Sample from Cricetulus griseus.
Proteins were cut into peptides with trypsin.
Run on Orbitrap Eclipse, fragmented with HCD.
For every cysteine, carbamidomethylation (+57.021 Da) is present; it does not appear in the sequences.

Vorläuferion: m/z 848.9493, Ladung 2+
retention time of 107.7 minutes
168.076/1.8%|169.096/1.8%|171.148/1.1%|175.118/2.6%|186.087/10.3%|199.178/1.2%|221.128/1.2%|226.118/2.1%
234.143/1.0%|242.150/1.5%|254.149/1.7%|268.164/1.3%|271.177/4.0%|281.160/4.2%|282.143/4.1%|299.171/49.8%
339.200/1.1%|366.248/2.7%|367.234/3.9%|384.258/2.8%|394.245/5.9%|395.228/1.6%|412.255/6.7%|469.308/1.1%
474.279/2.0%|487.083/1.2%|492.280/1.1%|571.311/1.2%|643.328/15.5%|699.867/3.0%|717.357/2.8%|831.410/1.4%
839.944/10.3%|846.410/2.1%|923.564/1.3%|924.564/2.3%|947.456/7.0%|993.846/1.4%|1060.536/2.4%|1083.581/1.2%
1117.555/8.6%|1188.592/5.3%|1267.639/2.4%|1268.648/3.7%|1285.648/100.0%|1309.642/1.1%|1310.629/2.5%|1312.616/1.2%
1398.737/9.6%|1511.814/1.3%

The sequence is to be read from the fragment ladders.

The neutral mass of the precursor (m/z 848.9493, 2+) is 1695.884 Da.

y series, reading in from the C-terminus, initial value water plus a proton (19.018):
y1 175.118: +156.100 = R
y3 474.279: +299.161 = tentatively L/I + W, order unknown
y5 717.357: +243.078 = tentatively D + Q, or E + N, order unknown
y6 846.410: +129.053 = E
y7 947.456: +101.046 = T
y8 1060.536: +113.080 = L/I
y9 1117.555: +57.019 = G
y10 1188.592: +71.037 = A
y11 1285.648: +97.056 = P
y12 1398.737: +113.089 = L/I
y13 1511.814: +113.077 = L/I
Final y -> MH+: 185.08 = tentatively A + N, or G + Q, order unknown

b ladder, starting at 1.007 for a proton, read from the N-terminus:
b2 186.087: +185.080 = tentatively A + N, or G + Q, order unknown
b3 299.171: +113.084 = L/I
b4 412.255: +113.084 = L/I

Sequence with mass gaps: [185.080 Da]LLPAGLTE[243.078 Da][299.161 Da]R. Each L may be isoleucine.

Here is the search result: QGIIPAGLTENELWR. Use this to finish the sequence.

The gap of 185.080 is QG, calculated 185.080.
The gap of 243.078 is NE, calculated 243.086.
The gap of 299.161 is LW, calculated 299.163.
The peptide's calculated mass is 1695.894 Da.

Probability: 99%
Peak annotations: y1+ 175.118, y3+ 474.279, y5+ 717.357, y6+ 846.410, y7+ 947.456, y8+ 1060.536, y9+ 1117.555, y10+ 1188.592, y11+ 1285.648, y11++ 643.328, y12+ 1398.737, y12++ 699.867, y13+ 1511.814, b2+ 186.087, b3+ 299.171, b4+ 412.255, y11-H2O+ 1267.639, b2-H2O+ 168.076, b3-H2O+ 281.160, b3-NH3+ 282.143, b4-H2O+ 394.245, b4-NH3+ 395.228, b5-NH3+ 492.280, a3+ 271.177, a4+ 384.258, prec-H2O++ 839.944, int(PA) 169.096, int(PAG) 226.118, int(AGL) 242.150, int(IPAG) 339.200, y11-H2O+ isotope 1268.648